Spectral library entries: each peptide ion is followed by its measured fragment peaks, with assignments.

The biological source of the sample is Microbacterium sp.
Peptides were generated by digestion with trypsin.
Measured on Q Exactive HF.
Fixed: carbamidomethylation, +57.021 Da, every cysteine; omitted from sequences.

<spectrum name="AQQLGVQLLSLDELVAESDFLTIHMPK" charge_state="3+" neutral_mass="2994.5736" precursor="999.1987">
<x>328.162 1388.692 244.166 512.264 242.150 1487.759 1188.608 398.243 285.156 1317.650 214.155 375.207 726.396 311.136 1145.527 986.546 381.212 269.107 2046.031 353.222 1845.897 511.325 358.162 257.125 441.246 509.269 1844.921 245.078 597.335 1600.857 558.281 2045.023 839.486 1101.584 580.327 228.134 625.348 445.194 540.269 410.203</x>
<height>1.00 0.78 0.44 0.41 0.37 0.35 0.33 0.32 0.30 0.30 0.25 0.24 0.23 0.21 0.20 0.20 0.19 0.19 0.19 0.19 0.18 0.17 0.17 0.17 0.16 0.16 0.16 0.14 0.14 0.14 0.13 0.13 0.13 0.12 0.12 0.12 0.12 0.12 0.11 0.11</height>
<annotation>"b3" "y12" "y2" "y4" "internal QL" "y13" "y10" "" "internal GVQ" "y11" "internal QL-CO" "y3" "y6" "b3-NH3" "" "y8" "" "internal HM" "y18 13C" "" "" "" "internal LDE" "internal QQ" "b4" "" "y16" "internal DE" "b6" "y14" "" "y18" "y7" "y9" "" "internal VQ" "y5" "internal SLDE" "" ""</annotation>
</spectrum>
ID confidence: confident

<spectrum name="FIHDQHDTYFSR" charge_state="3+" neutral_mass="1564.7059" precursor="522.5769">
<x>110.072 120.081 233.165 175.119 253.093 673.331 116.071 788.361 143.082 136.076 572.284 1053.470 171.076 773.413 1168.507 505.241 782.316 409.220 925.428 161.092 363.144 708.393 129.103 158.092 398.223 760.413 189.087 381.153 245.126 112.087 707.382 181.109 655.316 155.081 133.062 115.087 220.120 175.133 201.123</x>
<height>1.00 0.99 0.51 0.46 0.33 0.29 0.21 0.18 0.18 0.15 0.14 0.09 0.07 0.06 0.06 0.06 0.06 0.06 0.06 0.06 0.05 0.05 0.05 0.05 0.05 0.04 0.04 0.04 0.04 0.04 0.04 0.04 0.04 0.04 0.04 0.04 0.04 0.03 0.03</height>
<annotation>"H immonium" "F immonium" "a2" "y1" "internal HD" "y5" "" "y6" "" "Y immonium" "y4" "y8" "" "" "y9" "" "" "y3" "y7" "" "" "" "" "y1-NH3" "b3" "" "" "internal HDQ" "y2-NH3" "R-NH3 immonium" "" "" "y5-H2O" "" "" "" "" "" ""</annotation>
</spectrum>
ID confidence: confident

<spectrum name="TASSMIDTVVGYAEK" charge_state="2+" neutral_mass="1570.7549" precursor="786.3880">
<x>145.097 173.092 981.483 1094.574 567.277 129.102 666.348 136.077 120.081 329.146 347.196 1225.622 175.119 147.113 159.092 1312.640 110.072 311.135 510.253 213.117 866.457 288.101 242.114 765.414 298.142 276.157 1399.690 217.084 260.124 1475.294 302.488 129.067 171.113</x>
<height>1.00 0.80 0.65 0.65 0.47 0.46 0.39 0.31 0.26 0.26 0.15 0.14 0.14 0.13 0.13 0.13 0.12 0.12 0.12 0.12 0.11 0.11 0.11 0.10 0.10 0.10 0.09 0.09 0.08 0.08 0.07 0.07 0.07</height>
<annotation>"a2" "b2" "y9" "y10" "y5" "y1-H2O" "y6" "Y immonium" "" "b4-H2O" "y3" "y11" "" "y1" "" "y12" "" "" "y4" "" "y8" "" "b3-H2O" "y7" "" "y2" "y13" "internal DT" "b3" "" "" "" ""</annotation>
</spectrum>
ID confidence: confident

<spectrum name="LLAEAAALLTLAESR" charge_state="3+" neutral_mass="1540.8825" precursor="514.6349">
<x>462.231 676.368 262.151 199.180 187.144 575.315 640.368 789.453 527.286 201.088 391.195 456.249 227.175 272.123 157.133 173.093 215.139 175.119 174.834</x>
<height>1.00 0.91 0.69 0.65 0.47 0.45 0.22 0.21 0.19 0.19 0.18 0.17 0.16 0.13 0.12 0.12 0.12 0.11 0.10</height>
<annotation>"y4" "y6" "y2" "a2" "internal LT-CO" "y5" "b7" "y7" "" "internal AE" "y3" "" "b2" "internal AEA" "" "internal AE-CO" "internal LT" "y1" ""</annotation>
</spectrum>
ID confidence: confident

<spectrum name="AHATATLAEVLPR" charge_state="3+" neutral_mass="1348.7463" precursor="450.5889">
<x>175.118 129.102 484.324 157.133 102.055 613.365 120.081 272.171 209.103 535.265 684.407 110.072 518.272 255.143 385.255 173.128 553.277 215.138 452.225 107.571 173.092 185.128 112.087 433.220 244.168 115.086 116.071 158.092 130.066</x>
<height>1.00 0.72 0.47 0.44 0.43 0.39 0.20 0.20 0.19 0.19 0.19 0.17 0.17 0.16 0.15 0.14 0.13 0.13 0.13 0.12 0.12 0.12 0.11 0.10 0.10 0.10 0.10 0.10 0.10</height>
<annotation>"y1" "" "y4" "internal LA-CO" "E immonium" "y5" "" "y2" "b2" "b6-H2O" "y6" "H immonium" "" "y2-NH3" "y3" "" "b6" "internal TL" "b5" "" "internal AT" "internal LA" "R-NH3 immonium" "" "" "" "" "y1-NH3" ""</annotation>
</spectrum>
ID confidence: confident